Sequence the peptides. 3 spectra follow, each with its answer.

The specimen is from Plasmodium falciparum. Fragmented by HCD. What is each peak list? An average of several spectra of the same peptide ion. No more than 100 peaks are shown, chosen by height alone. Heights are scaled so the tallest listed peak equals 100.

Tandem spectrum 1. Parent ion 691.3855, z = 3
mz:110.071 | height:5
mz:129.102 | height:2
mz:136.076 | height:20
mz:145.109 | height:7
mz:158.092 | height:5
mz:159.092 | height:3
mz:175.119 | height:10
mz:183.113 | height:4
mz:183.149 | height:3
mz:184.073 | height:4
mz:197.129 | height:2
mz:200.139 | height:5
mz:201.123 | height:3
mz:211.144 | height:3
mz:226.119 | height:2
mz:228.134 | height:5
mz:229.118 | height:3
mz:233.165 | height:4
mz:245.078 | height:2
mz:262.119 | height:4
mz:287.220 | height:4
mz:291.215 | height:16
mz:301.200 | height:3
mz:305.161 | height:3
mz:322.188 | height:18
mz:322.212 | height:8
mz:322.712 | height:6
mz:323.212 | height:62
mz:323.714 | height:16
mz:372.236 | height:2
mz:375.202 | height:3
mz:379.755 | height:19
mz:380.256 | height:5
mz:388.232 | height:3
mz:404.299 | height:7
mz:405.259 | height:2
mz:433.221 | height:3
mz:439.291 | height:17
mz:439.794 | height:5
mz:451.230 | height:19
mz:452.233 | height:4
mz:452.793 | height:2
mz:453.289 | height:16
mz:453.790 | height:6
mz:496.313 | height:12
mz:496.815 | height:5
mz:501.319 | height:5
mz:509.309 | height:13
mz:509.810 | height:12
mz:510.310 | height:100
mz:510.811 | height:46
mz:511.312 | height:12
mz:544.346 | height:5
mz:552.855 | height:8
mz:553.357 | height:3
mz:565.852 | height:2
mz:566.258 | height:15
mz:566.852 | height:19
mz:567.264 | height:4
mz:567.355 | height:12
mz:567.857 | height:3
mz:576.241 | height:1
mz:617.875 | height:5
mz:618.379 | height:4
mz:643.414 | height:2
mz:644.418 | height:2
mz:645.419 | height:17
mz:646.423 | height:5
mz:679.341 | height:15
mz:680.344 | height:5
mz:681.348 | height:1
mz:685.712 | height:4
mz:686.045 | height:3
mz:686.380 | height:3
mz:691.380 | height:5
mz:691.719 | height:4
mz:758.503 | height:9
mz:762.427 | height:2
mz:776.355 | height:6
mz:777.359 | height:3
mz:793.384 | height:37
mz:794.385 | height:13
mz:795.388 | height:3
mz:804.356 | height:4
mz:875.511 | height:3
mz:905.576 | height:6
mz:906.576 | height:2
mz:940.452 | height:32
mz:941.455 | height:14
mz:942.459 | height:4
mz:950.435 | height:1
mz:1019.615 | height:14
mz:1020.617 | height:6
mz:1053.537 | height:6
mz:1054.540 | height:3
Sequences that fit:
- (+144.10)-IK(+144.10)DLFNLFNLDEFR, probability 99%
Protein: Putative histone-lysine N-methyltransferase 1 (SET1, C6KTD2) | Position in protein: 3222-3235 | Stretches of unproven order: I1-D3
Fragment annotation:
b6 2+ 510.310
b3 2+ 323.212
b6 2+ iso1 510.811
y6 793.384
y7 940.452
b7 2+ 566.852
b4 2+ 379.755
y3 451.230
y2 322.188
b3 645.419
b3 2+ iso1 323.714
b5 2+ 453.289
y5 679.341
y4 566.258
y7 iso1 941.455
b6 1019.615
y6 iso1 794.385
b7 2+ iso1 567.355
b6 2+ iso2 511.312
y1 175.119
b4 758.503
tag ion 145.109
b5 2+ iso1 453.790
b5 905.576
y6-NH3 776.355
b6 iso1 1020.617
y8 1053.537
int(NL-CO) 200.139
int(NL) 228.134
b3 iso1 646.423
y5 iso1 680.344
precursor 3+ 691.380
y1-NH3 158.092
b4 2+ iso1 380.256
int(K(+144.10)DL) 501.319
precursor-NH3 3+ 685.712
int(FN) 262.119
precursor 3+ iso1 691.719
y4 iso1 567.264
y7 iso2 942.459
y3 iso1 452.233
int(K(+144.10)D) 388.232
int(LFN) 375.202
y2-NH3 305.161
int(DL-CO) 201.123
precursor-NH3 3+ iso1 686.045
y8 iso1 1054.540
int(DL) 229.118
y3-H2O 433.221
y6 iso2 795.388
y6-NH3 iso1 777.359
b7 2+ iso2 567.857
precursor-NH3 3+ iso2 686.380
b5 iso1 906.576
y3 2+ 226.119
int(DE) 245.078
y5 iso2 681.348

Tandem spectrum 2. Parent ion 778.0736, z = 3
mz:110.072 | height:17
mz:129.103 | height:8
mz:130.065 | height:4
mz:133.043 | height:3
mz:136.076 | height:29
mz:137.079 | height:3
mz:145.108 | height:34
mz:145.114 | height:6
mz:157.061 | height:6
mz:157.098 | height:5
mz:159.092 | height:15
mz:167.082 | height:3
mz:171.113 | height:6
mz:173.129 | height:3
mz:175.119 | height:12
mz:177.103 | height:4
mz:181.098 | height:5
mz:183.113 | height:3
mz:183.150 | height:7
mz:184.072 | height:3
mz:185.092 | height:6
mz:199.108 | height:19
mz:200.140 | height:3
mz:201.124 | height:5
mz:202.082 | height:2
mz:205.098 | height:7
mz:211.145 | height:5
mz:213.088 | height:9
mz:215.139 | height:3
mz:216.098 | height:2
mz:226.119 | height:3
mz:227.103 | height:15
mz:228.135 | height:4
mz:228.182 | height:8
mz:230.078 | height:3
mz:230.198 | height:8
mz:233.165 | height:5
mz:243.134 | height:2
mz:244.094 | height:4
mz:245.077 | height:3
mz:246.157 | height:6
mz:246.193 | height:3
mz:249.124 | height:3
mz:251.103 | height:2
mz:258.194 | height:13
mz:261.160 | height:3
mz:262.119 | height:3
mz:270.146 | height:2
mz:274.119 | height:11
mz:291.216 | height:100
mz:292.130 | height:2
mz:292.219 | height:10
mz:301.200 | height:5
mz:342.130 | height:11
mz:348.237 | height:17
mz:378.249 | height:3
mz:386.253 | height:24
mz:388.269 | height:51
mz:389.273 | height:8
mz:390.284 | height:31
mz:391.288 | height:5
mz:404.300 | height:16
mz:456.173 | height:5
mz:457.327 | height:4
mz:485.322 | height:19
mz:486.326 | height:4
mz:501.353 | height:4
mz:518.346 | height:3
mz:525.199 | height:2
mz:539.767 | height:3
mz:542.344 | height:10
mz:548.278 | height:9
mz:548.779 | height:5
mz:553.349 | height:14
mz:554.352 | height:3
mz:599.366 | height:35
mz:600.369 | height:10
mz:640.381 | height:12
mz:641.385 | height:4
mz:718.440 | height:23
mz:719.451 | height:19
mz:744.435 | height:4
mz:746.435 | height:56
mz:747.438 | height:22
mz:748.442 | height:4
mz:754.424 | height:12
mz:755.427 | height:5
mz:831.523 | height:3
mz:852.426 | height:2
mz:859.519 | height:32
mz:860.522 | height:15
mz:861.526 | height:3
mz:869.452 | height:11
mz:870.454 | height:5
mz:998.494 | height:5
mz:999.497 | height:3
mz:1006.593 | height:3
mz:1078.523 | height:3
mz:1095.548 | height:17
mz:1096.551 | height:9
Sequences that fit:
- (+144.10)-IQVGGFLFGSSPEDNSYVK(+144.10), probability 99%
Stretches of unproven order: G9-S11
Fragment annotation:
y1 291.216
b6 746.435
b5 599.366
tag ion 145.108
b7 859.519
y2 390.284
imm(Y) 136.076
b2 386.253
a6 718.440
b6 iso1 747.438
b3 485.322
a6 iso1 719.451
int(PE-CO) 199.108
y8 1095.548
int(PE) 227.103
b7 iso1 860.522
y3 553.349
b1 258.194
y5 754.424
y4 640.381
int(PED) 342.130
int(FGS-H2O) 274.119
y6 869.452
b4 542.344
y1 iso1 292.219
b5 iso1 600.369
y8 iso1 1096.551
y8 2+ 548.278
int(VG-CO) 129.103
a1 230.198
int(GF) 205.098
int(SP) 185.092
y2 iso1 391.288
y7 998.494
y8 2+ iso1 548.779
int(FL-CO) 233.165
int(VG) 157.098
y5 iso1 755.427
y6 iso1 870.454
int(PEDN) 456.173
b3 iso1 486.326
int(QV) 228.135
b6 iso2 748.442
int(GF-CO) 177.103
a3 457.327
y4 iso1 641.385
int(FL) 261.160
y3 iso1 554.352
a7 831.523
y8-NH3 2+ 539.767
int(ED) 245.077
int(SP-H2O) 167.082
int(DN) 230.078
int(QV-CO) 200.140
y7 iso1 999.497
int(GGF) 262.119
b7 iso2 861.526
b8 1006.593
int(NS-H2O) 184.072
imm(Y) iso1 137.079
y8-NH3 1078.523
y6-NH3 852.426
int(SY) 251.103
int(NS) 202.082
int(FGS) 292.130

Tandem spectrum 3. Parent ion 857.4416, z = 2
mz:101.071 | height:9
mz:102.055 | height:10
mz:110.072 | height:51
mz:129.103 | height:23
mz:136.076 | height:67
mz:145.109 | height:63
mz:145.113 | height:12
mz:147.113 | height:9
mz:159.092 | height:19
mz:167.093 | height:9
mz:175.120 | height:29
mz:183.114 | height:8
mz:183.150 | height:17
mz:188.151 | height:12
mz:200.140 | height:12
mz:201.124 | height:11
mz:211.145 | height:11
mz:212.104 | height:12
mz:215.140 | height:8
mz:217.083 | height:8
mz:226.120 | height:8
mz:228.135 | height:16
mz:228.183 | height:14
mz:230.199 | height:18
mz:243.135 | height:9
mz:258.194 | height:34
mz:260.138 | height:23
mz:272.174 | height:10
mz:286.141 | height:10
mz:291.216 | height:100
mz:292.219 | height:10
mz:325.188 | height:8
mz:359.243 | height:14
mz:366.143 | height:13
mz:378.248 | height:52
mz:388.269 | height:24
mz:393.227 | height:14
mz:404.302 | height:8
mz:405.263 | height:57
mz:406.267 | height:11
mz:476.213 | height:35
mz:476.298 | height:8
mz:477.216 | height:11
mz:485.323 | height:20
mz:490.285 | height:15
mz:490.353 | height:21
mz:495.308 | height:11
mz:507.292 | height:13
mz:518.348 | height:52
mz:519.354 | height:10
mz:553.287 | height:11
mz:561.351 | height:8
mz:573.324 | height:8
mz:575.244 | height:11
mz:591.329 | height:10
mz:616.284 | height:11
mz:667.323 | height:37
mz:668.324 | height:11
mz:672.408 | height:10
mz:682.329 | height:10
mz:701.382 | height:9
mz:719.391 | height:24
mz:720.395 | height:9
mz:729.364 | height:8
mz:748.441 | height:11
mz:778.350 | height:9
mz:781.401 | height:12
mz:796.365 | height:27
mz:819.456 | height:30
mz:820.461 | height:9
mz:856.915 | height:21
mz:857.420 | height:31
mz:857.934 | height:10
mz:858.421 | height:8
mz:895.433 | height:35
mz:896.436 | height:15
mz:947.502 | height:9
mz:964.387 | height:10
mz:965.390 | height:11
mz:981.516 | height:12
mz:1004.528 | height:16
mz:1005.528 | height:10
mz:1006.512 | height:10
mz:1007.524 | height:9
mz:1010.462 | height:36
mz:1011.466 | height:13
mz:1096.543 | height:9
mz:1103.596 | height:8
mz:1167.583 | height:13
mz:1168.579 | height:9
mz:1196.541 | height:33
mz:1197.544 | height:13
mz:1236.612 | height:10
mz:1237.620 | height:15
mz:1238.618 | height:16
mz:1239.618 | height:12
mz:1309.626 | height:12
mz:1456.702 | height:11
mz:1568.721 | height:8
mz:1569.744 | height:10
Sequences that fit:
- (+144.10)-LFLWDVEC(+57.02)ESK(+144.10), probability 99%
Stretches of unproven order: none
Fragment annotation:
y1 291.216
tag ion 145.109
b2 405.263
b3 518.348
y2 378.248
y4 667.323
y7 1010.462
y6 895.433
b1 258.194
y8 1196.541
b5 819.456
y5 796.365
a3 490.353
imm(W) 159.092
a1 230.199
y6 iso1 896.436
y7 iso1 1011.466
y3 507.292
y8 iso1 1197.544
y9 1309.626
b2 iso1 406.267
y4 iso1 668.324
y10 1456.702
y1 iso1 292.219
imm(E) 102.055
b3 iso1 519.354
b5 iso1 820.461
y5-H2O 778.350